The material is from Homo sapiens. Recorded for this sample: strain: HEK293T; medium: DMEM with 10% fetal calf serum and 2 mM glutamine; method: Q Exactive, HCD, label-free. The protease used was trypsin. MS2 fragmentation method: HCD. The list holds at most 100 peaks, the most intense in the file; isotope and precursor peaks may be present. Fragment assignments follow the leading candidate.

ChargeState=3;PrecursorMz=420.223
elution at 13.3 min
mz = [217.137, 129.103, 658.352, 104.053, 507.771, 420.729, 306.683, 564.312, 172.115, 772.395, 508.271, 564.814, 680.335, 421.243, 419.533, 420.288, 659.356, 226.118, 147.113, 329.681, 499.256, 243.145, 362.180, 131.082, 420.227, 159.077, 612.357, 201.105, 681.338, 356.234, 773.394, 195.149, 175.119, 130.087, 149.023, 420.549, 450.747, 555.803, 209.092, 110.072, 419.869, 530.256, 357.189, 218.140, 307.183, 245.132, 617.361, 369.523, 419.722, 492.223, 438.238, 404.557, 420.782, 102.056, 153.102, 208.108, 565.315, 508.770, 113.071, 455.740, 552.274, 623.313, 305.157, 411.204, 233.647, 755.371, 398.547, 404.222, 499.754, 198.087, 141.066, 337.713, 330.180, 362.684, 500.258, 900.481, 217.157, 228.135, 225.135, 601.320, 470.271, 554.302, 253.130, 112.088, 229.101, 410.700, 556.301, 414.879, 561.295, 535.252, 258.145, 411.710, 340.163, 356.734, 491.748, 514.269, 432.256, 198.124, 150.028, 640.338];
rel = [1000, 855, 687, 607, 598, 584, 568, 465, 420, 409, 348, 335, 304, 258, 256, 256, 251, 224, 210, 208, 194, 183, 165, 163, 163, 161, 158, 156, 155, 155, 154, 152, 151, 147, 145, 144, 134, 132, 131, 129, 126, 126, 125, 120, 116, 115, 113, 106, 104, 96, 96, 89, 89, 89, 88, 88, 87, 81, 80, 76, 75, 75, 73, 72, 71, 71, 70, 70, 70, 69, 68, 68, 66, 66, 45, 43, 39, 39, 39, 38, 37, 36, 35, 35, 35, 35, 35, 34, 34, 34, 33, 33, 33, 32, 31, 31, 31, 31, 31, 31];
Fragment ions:
147.113 → y1
432.256 → y3
561.295 → y4
658.352 → y5
329.681 → y5^2
772.395 → y6
900.481 → y7
450.747 → y7^2
507.771 → y8^2
564.312 → y9^2
245.132 → b2
129.103 → y1-18
130.087 → y1-17
258.145 → y2-18
640.338 → y5-18
755.371 → y6-17
499.256 → y8-17^2
555.803 → y9-17^2
217.137 → a2
228.135 → internal IN
243.145 → internal NK
357.189 → internal NKN
470.271 → internal INKN
102.056 → imm(E)
104.053 → imm(M)
112.088 → imm(R-17)
218.140 → a2 iso1
330.180 → y5^2 iso1
499.754 → y8-17^2 iso1
500.258 → y8-17^2 iso2
508.271 → y8^2 iso1
508.770 → y8^2 iso2
556.301 → y9-17^2 iso1
564.814 → y9^2 iso1
565.315 → y9^2 iso2
659.356 → y5 iso1
773.394 → y6 iso1
Suggested sequence: MINKNPEREK
Posterior probability: 99%
Elemental formula: C52H91N17O17S | Share of listed intensity explained: 51% | Cleavages seen: 8 of 9 | Protein: Histone-lysine N-methyltransferase SETD2 (SETD2, Q9BYW2) | Measured neutral mass: 1257.647 Da